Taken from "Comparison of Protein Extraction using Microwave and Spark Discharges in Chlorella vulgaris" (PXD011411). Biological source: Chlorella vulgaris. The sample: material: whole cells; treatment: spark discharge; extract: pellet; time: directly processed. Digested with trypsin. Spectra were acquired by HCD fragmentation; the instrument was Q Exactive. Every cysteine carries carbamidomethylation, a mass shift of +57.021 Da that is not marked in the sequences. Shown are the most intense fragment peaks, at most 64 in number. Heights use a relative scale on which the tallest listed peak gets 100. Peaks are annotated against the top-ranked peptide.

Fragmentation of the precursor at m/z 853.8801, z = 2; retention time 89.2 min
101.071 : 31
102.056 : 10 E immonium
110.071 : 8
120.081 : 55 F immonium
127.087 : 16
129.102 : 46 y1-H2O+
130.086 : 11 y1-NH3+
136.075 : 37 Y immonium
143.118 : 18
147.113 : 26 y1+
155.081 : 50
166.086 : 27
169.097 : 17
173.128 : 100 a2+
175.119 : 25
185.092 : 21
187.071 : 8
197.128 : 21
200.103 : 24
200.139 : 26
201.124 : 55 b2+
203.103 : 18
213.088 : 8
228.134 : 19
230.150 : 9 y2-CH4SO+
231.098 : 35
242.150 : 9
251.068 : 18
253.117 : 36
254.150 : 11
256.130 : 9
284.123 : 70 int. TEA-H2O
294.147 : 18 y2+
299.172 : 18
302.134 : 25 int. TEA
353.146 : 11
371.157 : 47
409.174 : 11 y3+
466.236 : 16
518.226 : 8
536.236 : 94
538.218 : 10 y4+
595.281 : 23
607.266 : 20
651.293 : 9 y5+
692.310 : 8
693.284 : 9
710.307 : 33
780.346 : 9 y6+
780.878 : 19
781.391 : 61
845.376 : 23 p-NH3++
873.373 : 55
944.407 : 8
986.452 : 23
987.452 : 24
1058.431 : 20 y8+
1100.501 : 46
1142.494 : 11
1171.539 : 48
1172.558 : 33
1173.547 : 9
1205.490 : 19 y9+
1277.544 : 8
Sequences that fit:
1. TVTEAFDYELEDM[Oxidation]K - 99%
Mods: oxidation on M13; Elemental formula: C74H111N15O29S; Calculated monoisotopic mass: 1705.7393 Da; Error: +3.7 ppm; Bonds covered: 9 of 13; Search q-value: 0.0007; Source protein: Membrane-associated 30 kDa chloroplastic (D9Q98_001461, A0A9D4U1Y9); Residues: 287-300; Protein's organism: Chlorella vulgaris; Neutral mass: 1705.746 Da